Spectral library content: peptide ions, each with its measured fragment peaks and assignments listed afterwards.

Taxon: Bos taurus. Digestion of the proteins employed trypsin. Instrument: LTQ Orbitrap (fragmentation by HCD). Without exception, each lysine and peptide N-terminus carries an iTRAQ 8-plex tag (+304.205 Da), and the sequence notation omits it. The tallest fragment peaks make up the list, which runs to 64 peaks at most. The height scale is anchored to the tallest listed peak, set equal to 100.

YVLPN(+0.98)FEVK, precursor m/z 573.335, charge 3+
134.027 ; intensité 6
136.076 ; intensité 11 = Y immonium
141.093 ; intensité 4
143.101 ; intensité 6
145.099 ; intensité 7
147.109 ; intensité 6
157.097 ; intensité 4
160.088 ; intensité 5
162.094 ; intensité 5
163.098 ; intensité 30
163.111 ; intensité 4
166.102 ; intensité 11
174.131 ; intensité 10
175.119 ; intensité 4
183.113 ; intensité 4
185.093 ; intensité 8 = internal-PN(+0.98)-CO
201.182 ; intensité 20
203.183 ; intensité 5
205.190 ; intensité 4
213.087 ; intensité 27 = internal-PN(+0.98)
219.193 ; intensité 23
221.194 ; intensité 7
233.131 ; intensité 5
249.122 ; intensité 4 = internal-FE-CO
275.694 ; intensité 4 = y2 2+
277.119 ; intensité 8 = internal-FE
305.209 ; intensité 15 = intact tag
314.150 ; intensité 4
332.159 ; intensité 7
353.237 ; intensité 66
360.156 ; intensité 8 = internal-PN(+0.98)F
440.277 ; intensité 7 = a1
447.241 ; intensité 4
448.269 ; intensité 6
450.312 ; intensité 5
451.314 ; intensité 100 = y1
461.204 ; intensité 4
467.274 ; intensité 4
468.273 ; intensité 57 = b1
476.272 ; intensité 5
489.198 ; intensité 10 = internal-PN(+0.98)FE
519.785 ; intensité 5 = y6 2+
539.349 ; intensité 9 = a2
550.382 ; intensité 58 = y2
566.343 ; intensité 5
567.340 ; intensité 72 = b2
606.335 ; intensité 5
639.334 ; intensité 4
652.432 ; intensité 7 = a3
661.412 ; intensité 4 = y3-H2O
675.358 ; intensité 10
679.435 ; intensité 11 = y3
680.424 ; intensité 55 = b3
693.371 ; intensité 11
774.432 ; intensité 4
792.438 ; intensité 5
826.497 ; intensité 9 = y4
875.471 ; intensité 6 = b5-NH3
892.503 ; intensité 25 = b5
941.518 ; intensité 6 = y5
1038.585 ; intensité 7 = y6
1039.576 ; intensité 9 = b6
1054.494 ; intensité 5
1168.624 ; intensité 7 = b7
Match probability: 0.99

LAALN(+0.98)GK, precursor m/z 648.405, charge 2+
110.071 ; intensité 49
136.076 ; intensité 22
141.091 ; intensité 14
141.103 ; intensité 11
143.100 ; intensité 26
145.098 ; intensité 14
145.112 ; intensité 19
147.108 ; intensité 18
149.116 ; intensité 11
159.104 ; intensité 12
161.110 ; intensité 18
162.095 ; intensité 19
163.098 ; intensité 100
163.112 ; intensité 17
165.117 ; intensité 14
166.101 ; intensité 35
170.118 ; intensité 11
171.113 ; intensité 11
174.131 ; intensité 34
175.119 ; intensité 23
176.114 ; intensité 12
188.147 ; intensité 18
201.183 ; intensité 81
203.183 ; intensité 22
205.145 ; intensité 99
205.190 ; intensité 16
219.193 ; intensité 63
221.194 ; intensité 13
223.201 ; intensité 11
226.118 ; intensité 30
259.092 ; intensité 23
261.101 ; intensité 16
278.165 ; intensité 53
305.209 ; intensité 38 = intact tag
320.212 ; intensité 41
323.219 ; intensité 20
390.301 ; intensité 14 = a1
418.294 ; intensité 77 = b1
451.315 ; intensité 28 = y1
489.330 ; intensité 25 = b2
508.337 ; intensité 53 = y2
551.337 ; intensité 11
560.371 ; intensité 26 = b3
565.359 ; intensité 30
567.362 ; intensité 21
599.864 ; intensité 27
612.322 ; intensité 15
612.994 ; intensité 13
621.347 ; intensité 12
623.361 ; intensité 28 = y3
629.842 ; intensité 15
630.366 ; intensité 11
693.353 ; intensité 24
712.427 ; intensité 27
736.438 ; intensité 15 = y4
788.482 ; intensité 18 = b5
807.387 ; intensité 54
878.522 ; intensité 15 = y6
894.513 ; intensité 15
937.529 ; intensité 24
938.553 ; intensité 13
954.479 ; intensité 14
991.596 ; intensité 29
992.612 ; intensité 13
Match probability: 0.99

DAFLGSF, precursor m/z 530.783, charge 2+
110.071 ; intensité 8
129.102 ; intensité 2
136.075 ; intensité 3
143.100 ; intensité 5
145.061 ; intensité 9 = internal-GS
145.100 ; intensité 5
145.110 ; intensité 2
147.108 ; intensité 2
149.116 ; intensité 2
157.098 ; intensité 2
158.080 ; intensité 4
160.087 ; intensité 6
161.110 ; intensité 3
162.094 ; intensité 6
163.097 ; intensité 14
163.111 ; intensité 5
165.118 ; intensité 3
166.086 ; intensité 53 = y1
166.101 ; intensité 21
171.113 ; intensité 2 = internal-LG
172.124 ; intensité 5
174.131 ; intensité 10
175.118 ; intensité 2
178.229 ; intensité 2
188.147 ; intensité 8
201.183 ; intensité 8
207.111 ; intensité 7
219.192 ; intensité 7
222.307 ; intensité 2
235.108 ; intensité 8 = y2-H2O
253.118 ; intensité 20 = y2
257.093 ; intensité 2
258.145 ; intensité 2 = internal-LGS
261.098 ; intensité 2
292.129 ; intensité 19 = y3-H2O
295.202 ; intensité 2
305.208 ; intensité 8
310.137 ; intensité 2 = y3
319.196 ; intensité 2
322.237 ; intensité 2
372.218 ; intensité 3
405.754 ; intensité 2
418.295 ; intensité 28
420.236 ; intensité 42 = b1
451.315 ; intensité 5
463.277 ; intensité 7 = a2
490.273 ; intensité 2
491.274 ; intensité 59 = b2
503.383 ; intensité 2
505.327 ; intensité 2
513.253 ; intensité 2
539.313 ; intensité 2
574.384 ; intensité 5
610.345 ; intensité 32 = a3
620.332 ; intensité 2 = b3-H2O
637.342 ; intensité 7
638.342 ; intensité 100 = b3
723.426 ; intensité 8 = a4
751.428 ; intensité 15 = b4
752.421 ; intensité 5
808.445 ; intensité 18 = b5
867.493 ; intensité 2
877.464 ; intensité 6 = b6-H2O
895.487 ; intensité 2 = b6
Match probability: 0.98

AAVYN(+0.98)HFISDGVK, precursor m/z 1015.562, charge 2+
110.071 ; intensité 18 = H immonium
139.086 ; intensité 29
143.099 ; intensité 27
145.100 ; intensité 16
145.110 ; intensité 11
147.109 ; intensité 7
149.116 ; intensité 39
157.097 ; intensité 15
161.110 ; intensité 6
163.111 ; intensité 6
169.134 ; intensité 6
197.128 ; intensité 7
201.182 ; intensité 76
203.183 ; intensité 15
205.190 ; intensité 80
219.193 ; intensité 46
221.194 ; intensité 7
223.200 ; intensité 46
304.223 ; intensité 12
305.208 ; intensité 38 = intact tag
376.246 ; intensité 91 = b1
406.256 ; intensité 11
419.288 ; intensité 12 = a2
433.252 ; intensité 11
434.249 ; intensité 100
438.272 ; intensité 6
447.284 ; intensité 88 = b2
451.314 ; intensité 92 = y1
481.252 ; intensité 23 = b6 2+
518.359 ; intensité 19 = a3
546.354 ; intensité 60 = b3
553.323 ; intensité 31
581.319 ; intensité 52
607.403 ; intensité 42 = y3
624.338 ; intensité 13
638.340 ; intensité 21
654.372 ; intensité 15
657.305 ; intensité 11
664.353 ; intensité 34
682.364 ; intensité 54
709.416 ; intensité 19 = b4
726.441 ; intensité 32
809.467 ; intensité 24 = y5
824.444 ; intensité 87 = b5
841.467 ; intensité 14
850.491 ; intensité 14
878.484 ; intensité 39
912.498 ; intensité 13
922.539 ; intensité 11 = y6
933.505 ; intensité 14 = a6
961.496 ; intensité 39 = b6
991.570 ; intensité 22
1045.555 ; intensité 9
1080.575 ; intensité 17 = a7
1108.573 ; intensité 19 = b7
1119.628 ; intensité 11
1206.671 ; intensité 17 = y8
1221.640 ; intensité 10 = b8
1305.696 ; intensité 17
1349.761 ; intensité 19
1350.733 ; intensité 11
1423.708 ; intensité 15 = b10
1725.897 ; intensité 15
1726.902 ; intensité 31
Match probability: 0.99